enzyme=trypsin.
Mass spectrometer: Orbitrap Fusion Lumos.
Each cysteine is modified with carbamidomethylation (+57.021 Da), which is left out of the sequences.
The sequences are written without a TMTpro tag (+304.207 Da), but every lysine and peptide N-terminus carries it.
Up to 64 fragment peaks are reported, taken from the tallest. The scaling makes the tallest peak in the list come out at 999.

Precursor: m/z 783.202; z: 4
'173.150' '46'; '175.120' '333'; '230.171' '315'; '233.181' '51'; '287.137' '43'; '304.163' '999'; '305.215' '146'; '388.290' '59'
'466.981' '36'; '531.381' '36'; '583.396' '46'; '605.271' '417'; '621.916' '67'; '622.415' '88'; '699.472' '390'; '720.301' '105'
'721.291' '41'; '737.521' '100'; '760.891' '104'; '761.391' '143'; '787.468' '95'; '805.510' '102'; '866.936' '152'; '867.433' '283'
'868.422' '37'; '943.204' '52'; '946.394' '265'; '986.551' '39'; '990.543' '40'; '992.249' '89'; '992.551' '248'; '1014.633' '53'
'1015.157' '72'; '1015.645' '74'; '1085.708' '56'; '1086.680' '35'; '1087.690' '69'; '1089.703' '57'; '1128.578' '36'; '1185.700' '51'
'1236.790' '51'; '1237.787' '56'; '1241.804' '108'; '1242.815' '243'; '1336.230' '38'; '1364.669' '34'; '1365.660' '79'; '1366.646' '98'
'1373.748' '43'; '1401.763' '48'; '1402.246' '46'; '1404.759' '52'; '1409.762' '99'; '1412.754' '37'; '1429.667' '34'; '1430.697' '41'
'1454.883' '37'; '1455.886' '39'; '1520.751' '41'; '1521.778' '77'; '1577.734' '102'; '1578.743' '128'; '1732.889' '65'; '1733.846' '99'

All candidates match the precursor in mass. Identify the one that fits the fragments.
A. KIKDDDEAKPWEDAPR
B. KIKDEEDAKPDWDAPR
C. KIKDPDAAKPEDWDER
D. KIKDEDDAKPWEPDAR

C

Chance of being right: 0.99
Peak annotations: y1 = 175.120 | y2-NH3 = 287.137 | y2 = 304.163 | intact tag = 305.215 | y4 = 605.271 | b4 2+ = 699.472 | y5 = 720.301 | b1 = 737.521 | y10 2+ = 760.891 | y10 2+ M+1 = 761.391 | int PDAAK = 787.468 | b6 2+ = 805.510 | y12 2+ = 866.936 | y12 2+ M+1 = 867.433 | y7 = 946.394